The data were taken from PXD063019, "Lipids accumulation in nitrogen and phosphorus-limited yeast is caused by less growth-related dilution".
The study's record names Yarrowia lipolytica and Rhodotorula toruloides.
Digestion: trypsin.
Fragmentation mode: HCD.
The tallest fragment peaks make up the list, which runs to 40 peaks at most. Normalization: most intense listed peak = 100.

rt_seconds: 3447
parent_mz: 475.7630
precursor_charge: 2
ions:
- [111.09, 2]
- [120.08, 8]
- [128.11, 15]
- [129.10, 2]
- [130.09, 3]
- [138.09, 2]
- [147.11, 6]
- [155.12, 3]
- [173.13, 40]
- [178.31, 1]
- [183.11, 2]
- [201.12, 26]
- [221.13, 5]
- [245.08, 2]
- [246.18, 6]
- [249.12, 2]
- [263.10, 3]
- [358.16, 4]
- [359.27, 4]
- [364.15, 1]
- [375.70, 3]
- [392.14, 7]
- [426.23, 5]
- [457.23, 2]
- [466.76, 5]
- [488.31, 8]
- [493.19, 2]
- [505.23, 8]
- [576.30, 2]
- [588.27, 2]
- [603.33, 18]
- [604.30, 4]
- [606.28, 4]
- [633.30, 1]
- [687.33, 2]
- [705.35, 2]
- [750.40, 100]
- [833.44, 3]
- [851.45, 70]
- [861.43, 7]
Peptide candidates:
1. VTFDELVK: very strong, 99%
PTMs: none
Elemental formula: C44H71N9O14
Precursor error: -0.6 ppm
Backbone bonds with an ion: 7 of 7
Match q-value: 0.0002
Peak labels: y6 750.40, y7 851.45, a2 173.13, b2 201.12, y5 603.33, y4 488.31, internal-FDEL 505.23, imm(F) 120.08, internal-FDE 392.14, y1 147.11, y2 246.18, internal-TF-28 221.13, prec-18^2 466.76, y7^2 426.23, internal-DEL 358.16, y3 359.27, y7-18 833.44, y6^2 375.70, y1-17 130.09, internal-FD 263.10, b6 705.35, internal-TFDE 493.19, y1-18 129.10, internal-DELV 457.23, b2-18 183.11, internal-DE 245.08, b6-18 687.33, internal-TF 249.12, internal-TFD 364.15